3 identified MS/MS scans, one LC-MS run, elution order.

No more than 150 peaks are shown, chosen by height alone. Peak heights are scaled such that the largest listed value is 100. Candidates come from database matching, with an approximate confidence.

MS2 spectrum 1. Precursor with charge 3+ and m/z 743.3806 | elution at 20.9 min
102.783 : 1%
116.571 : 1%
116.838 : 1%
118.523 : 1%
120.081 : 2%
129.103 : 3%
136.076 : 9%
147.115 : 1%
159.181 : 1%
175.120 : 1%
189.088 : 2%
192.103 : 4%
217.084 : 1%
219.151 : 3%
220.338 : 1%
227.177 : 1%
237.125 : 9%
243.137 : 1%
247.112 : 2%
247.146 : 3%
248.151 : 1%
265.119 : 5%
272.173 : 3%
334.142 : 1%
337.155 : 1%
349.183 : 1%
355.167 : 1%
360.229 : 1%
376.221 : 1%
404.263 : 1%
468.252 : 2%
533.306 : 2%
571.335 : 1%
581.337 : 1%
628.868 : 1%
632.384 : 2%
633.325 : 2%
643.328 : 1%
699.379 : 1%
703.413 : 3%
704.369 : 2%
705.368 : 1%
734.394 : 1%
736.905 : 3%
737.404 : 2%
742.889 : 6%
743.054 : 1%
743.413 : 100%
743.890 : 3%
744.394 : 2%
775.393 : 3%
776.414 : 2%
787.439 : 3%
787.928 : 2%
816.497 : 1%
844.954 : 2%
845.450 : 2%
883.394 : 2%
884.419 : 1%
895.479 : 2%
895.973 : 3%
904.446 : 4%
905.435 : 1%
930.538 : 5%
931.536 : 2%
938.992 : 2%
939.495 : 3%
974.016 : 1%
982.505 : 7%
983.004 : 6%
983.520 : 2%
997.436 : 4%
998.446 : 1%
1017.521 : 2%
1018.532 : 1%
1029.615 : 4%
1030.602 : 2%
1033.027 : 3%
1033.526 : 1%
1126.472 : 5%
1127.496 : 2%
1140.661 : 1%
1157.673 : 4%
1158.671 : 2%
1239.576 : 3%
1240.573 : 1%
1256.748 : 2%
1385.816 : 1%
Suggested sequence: YTSSTDTSEVQVNLAVEKTR (very high)
Peak assignments:
* 136.076 = imm. Y
* 237.125 = a2+
* 982.505 = y18++
* 983.004 = y18++ iso1
* 930.538 = y8+
* 265.119 = b2+
* 1157.673 = y10+
* 1029.615 = y9+
* 787.439 = y14++
* 703.413 = y6+
* 939.495 = y17++ iso1
* 736.905 = y13++
* 1033.027 = y19++
* 895.973 = y16++ iso1
* 931.536 = y8+ iso1
* 938.992 = y17++
* 533.306 = y4+
* 1256.748 = y11+
* 737.404 = y13++ iso1
* 632.384 = y5+
* 844.954 = y15++
* 1158.671 = y10+ iso1
* 895.479 = y16++
* 845.450 = y15++ iso1
* 247.112 = b2-H2O+
* 189.088 = internal TS
* 404.263 = y3+
* 816.497 = y7+
* 1033.526 = y19++ iso1
* 217.084 = internal TD
* 175.120 = y1+
* 628.868 = y11++
* 334.142 = b3-H2O+
* 1140.661 = y10-NH3+
Another precursor seems to contribute: FVIENGAENYSSR/2 at m/z 743.35, with b2+ 247.146, y3+ 349.183, b3+ 360.229, y8+ 883.394, y9+ 997.436

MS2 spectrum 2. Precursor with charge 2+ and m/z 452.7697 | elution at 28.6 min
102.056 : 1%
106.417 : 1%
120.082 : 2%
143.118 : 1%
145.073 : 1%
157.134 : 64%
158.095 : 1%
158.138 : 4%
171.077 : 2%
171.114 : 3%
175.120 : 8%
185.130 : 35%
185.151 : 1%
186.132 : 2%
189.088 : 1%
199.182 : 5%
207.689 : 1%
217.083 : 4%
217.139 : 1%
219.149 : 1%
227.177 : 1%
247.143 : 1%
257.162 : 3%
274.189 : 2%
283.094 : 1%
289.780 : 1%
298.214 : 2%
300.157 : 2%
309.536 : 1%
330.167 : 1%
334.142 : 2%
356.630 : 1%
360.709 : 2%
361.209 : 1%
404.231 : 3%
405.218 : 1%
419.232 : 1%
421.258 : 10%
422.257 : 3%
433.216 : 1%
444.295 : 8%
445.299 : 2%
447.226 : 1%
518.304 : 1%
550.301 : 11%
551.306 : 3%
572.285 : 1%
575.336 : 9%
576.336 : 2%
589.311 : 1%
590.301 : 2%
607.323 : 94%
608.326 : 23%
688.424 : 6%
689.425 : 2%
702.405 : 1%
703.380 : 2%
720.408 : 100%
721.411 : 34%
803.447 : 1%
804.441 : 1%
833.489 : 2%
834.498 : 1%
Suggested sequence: ALLGEFVR (very high)
Peak assignments:
* 720.408 = y6+
* 607.323 = y5+
* 157.134 = a2+
* 185.130 = b2+
* 721.411 = y6+ iso1
* 608.326 = y5+ iso1
* 550.301 = y4+
* 421.258 = y3+
* 175.120 = y1+
* 199.182 = internal LL-CO
* 158.138 = a2+ iso1
* 404.231 = y3-NH3+
* 171.114 = internal LG
* 551.306 = y4+ iso1
* 257.162 = y2-NH3+
* 422.257 = y3+ iso1
* 274.189 = y2+
* 703.380 = y6-NH3+
* 833.489 = y7+
* 120.082 = imm. F
* 590.301 = y5-NH3+
* 334.142 = internal GEF
* 300.157 = internal LGE
* 298.214 = b3+
* 186.132 = b2+ iso1
* 360.709 = y6++
* 447.226 = internal LGEF
* 361.209 = y6++ iso1
* 589.311 = y5-H2O+
* 227.177 = internal LL
* 219.149 = internal FV-CO
* 143.118 = internal LG-CO
* 102.056 = imm. E
* 158.095 = y1-NH3+
* 247.143 = internal FV
* 834.498 = y7+ iso1
Another precursor seems to contribute: TDLMGLVR/2 at m/z 452.75, with b2+ 217.083, b3+ 330.167, y4+ 444.295, y5+ 575.336, y6+ 688.424, y7+ 803.447

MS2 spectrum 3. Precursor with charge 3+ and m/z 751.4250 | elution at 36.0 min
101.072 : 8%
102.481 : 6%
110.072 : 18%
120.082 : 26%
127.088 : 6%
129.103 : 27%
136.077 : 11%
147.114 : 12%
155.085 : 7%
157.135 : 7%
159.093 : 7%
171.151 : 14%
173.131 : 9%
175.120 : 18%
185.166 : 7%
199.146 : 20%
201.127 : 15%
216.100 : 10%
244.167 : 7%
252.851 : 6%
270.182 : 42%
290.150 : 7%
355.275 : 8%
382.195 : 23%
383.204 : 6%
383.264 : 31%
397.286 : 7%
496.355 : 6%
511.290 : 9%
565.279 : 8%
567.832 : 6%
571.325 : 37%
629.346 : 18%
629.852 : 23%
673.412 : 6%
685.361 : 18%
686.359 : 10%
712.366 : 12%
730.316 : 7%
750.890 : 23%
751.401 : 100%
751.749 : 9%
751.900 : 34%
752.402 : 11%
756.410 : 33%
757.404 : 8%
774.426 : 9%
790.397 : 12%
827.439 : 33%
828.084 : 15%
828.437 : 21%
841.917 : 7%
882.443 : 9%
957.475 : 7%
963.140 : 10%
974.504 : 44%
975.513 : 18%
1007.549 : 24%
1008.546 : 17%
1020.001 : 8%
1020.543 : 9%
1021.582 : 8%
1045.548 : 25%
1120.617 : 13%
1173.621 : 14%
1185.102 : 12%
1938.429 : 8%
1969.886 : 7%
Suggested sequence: VVAIIGPTLSQQAFAANPIADR (very high)
Peak assignments:
* 974.504 = y9+
* 270.182 = b3+
* 571.325 = y5+
* 756.410 = y7+
* 827.439 = y8+
* 383.264 = b4+
* 120.082 = imm. F
* 1045.548 = y10+
* 828.437 = y8+ iso1
* 199.146 = b2+
* 175.120 = y1+
* 685.361 = y6+
* 975.513 = y9+ iso1
* 201.127 = internal LS
* 1173.621 = y11+
* 171.151 = a2+
* 216.100 = internal SQ
* 686.359 = y6+ iso1
* 173.131 = internal LS-CO
* 101.072 = imm. Q
* 355.275 = a4+
* 841.917 = y16-NH3++
* 290.150 = y2+
* 957.475 = y9-NH3+
* 397.286 = internal VAII
* 496.355 = b5+

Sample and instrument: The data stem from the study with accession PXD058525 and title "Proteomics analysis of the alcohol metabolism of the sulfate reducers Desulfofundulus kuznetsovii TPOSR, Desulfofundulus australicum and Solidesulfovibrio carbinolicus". Recorded for this sample: material: cells; genotype: wild type; treatment: electron donor: ethanol; dose: 20 mM; medium: sulfate basal medium with cobalt and vitamin B12; time: mid-exponential phase. The sample was digested using trypsin. Acquisition details: instrument Orbitrap Exploris 480, fragmentation HCD.